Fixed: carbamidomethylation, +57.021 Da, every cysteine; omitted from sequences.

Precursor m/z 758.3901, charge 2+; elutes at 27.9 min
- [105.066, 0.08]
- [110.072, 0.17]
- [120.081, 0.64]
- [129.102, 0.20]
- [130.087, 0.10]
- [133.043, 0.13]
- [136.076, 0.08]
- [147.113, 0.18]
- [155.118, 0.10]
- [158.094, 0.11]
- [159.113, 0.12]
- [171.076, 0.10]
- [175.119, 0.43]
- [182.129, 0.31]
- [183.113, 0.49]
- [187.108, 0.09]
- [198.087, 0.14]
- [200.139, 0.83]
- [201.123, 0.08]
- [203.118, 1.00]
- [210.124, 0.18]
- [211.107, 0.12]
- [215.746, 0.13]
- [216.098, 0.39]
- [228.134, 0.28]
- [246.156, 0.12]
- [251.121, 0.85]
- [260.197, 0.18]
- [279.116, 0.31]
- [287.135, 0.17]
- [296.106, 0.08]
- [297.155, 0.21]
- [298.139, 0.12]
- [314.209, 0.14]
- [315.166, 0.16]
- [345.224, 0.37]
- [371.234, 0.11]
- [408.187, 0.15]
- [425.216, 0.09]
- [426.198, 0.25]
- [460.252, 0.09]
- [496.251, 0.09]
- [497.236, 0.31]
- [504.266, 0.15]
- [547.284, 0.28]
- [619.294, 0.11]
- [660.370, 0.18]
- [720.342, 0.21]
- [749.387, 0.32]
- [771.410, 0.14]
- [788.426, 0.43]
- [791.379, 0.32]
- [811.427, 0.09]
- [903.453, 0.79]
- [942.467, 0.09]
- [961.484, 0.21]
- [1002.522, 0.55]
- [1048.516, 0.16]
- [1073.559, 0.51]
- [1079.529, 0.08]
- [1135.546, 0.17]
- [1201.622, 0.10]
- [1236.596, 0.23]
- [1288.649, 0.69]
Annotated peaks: {"175.119": "y1+", "246.156": "y2+", "345.224": "y3+", "460.252": "y4+", "547.284": "y5+", "660.370": "y6+", "788.426": "y7+", "903.453": "y8+", "1002.522": "y9+", "1073.559": "y10+", "1201.622": "y11+", "1288.649": "y12+", "228.134": "b2+", "315.166": "b3+", "158.094": "y1-NH3+", "210.124": "b2-H2O+", "211.107": "b2-NH3+", "297.155": "b3-H2O+", "298.139": "b3-NH3+", "425.216": "b4-H2O+", "426.198": "b4-NH3+", "496.251": "b5-H2O+", "497.236": "b5-NH3+", "200.139": "a2+", "749.387": "precursor-H2O++", "159.113": "int(VS-CO)", "183.113": "int(LS-H2O)", "187.108": "int(VS)", "198.087": "int(SQ-H2O)", "201.123": "int(LS)", "216.098": "int(SQ)", "287.135": "int(SQA)"}
Match: QVSQAVDQLSDVAR
Probability: 99%
Other possibilities: nothing close
PTMs: none
Elemental formula: C62H106N20O24
Calculated mass: 1514.7689 Da
Matched intensity: 57%
Cleavages seen: 12 of 13
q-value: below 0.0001
Protein match: Talin 2 (EmuJ_001166200, A0A068XTY4)
Likely interfering peptide: FMTSSGLATDDEIK, charge 2, m/z 757.86; its peaks: y1+ 147.113, y2+ 260.197, b2+ 279.116, y4+ 504.266, y5+ 619.294, y6+ 720.342, y7+ 791.379, y9+ 961.484, y10+ 1048.516, y11+ 1135.546, y12+ 1236.596

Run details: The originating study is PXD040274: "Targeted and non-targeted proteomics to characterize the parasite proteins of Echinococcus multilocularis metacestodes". The sample is from Echinococcus multilocularis. Experimental condition: material: metacestode vesicle tissue; method: nanoLC C18, Q Exactive, data-dependent label-free. The peptides come from proteins digested with trypsin. Fragmented by HCD.